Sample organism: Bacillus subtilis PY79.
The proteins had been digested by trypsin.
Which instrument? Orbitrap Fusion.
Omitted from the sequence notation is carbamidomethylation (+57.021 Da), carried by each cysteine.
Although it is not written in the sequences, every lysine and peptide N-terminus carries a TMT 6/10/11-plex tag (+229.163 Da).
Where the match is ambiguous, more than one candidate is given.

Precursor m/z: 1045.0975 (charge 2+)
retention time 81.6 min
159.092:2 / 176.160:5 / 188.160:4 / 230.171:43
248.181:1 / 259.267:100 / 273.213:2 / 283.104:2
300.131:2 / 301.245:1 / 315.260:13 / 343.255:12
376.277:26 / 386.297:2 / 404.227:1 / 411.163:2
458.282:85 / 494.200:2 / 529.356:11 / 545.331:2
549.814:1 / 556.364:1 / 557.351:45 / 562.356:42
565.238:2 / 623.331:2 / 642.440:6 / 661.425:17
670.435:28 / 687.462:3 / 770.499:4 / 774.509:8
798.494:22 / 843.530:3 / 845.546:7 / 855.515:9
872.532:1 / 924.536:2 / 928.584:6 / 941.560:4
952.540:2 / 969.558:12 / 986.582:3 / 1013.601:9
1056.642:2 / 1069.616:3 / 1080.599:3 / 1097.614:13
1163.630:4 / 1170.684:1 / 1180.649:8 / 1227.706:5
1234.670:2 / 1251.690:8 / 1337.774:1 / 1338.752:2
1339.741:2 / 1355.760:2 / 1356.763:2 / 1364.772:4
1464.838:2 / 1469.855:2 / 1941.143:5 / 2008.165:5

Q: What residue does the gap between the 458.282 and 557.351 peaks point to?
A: Delta = 99.069; match: valine (V) (residue mass 99.068).

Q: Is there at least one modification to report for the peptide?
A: Yes, the peptide has oxidation on M9.

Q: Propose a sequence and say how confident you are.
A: {"IDVIQGNQM[+15.9949]ALVWK": "99%"}

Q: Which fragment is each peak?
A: 376.277 -> y1, 562.356 -> y2, 661.425 -> y3, 774.509 -> y4, 845.546 -> y5, 343.255 -> b1, 458.282 -> b2, 557.351 -> b3, 670.435 -> b4, 798.494 -> b5, 855.515 -> b6, 969.558 -> b7, 1097.614 -> b8, 545.331 -> y2-NH3, 928.584 -> y6-CH4SO, 1056.642 -> y7-CH4SO, 1170.684 -> y8-CH4SO, 1227.706 -> y9-CH4SO, 1355.760 -> y10-CH4SO, 952.540 -> b7-NH3, 1080.599 -> b8-NH3, 1180.649 -> b9-CH4SO, 1251.690 -> b10-CH4SO, 1364.772 -> b11-CH4SO, 315.260 -> a1, 529.356 -> a3, 642.440 -> a4, 770.499 -> a5, 941.560 -> a7, 1069.616 -> a8, 300.131 -> int. QGN, 159.092 -> Imm-W, 230.171 -> cleaved tag, 1356.763 -> y10-CH4SO 13C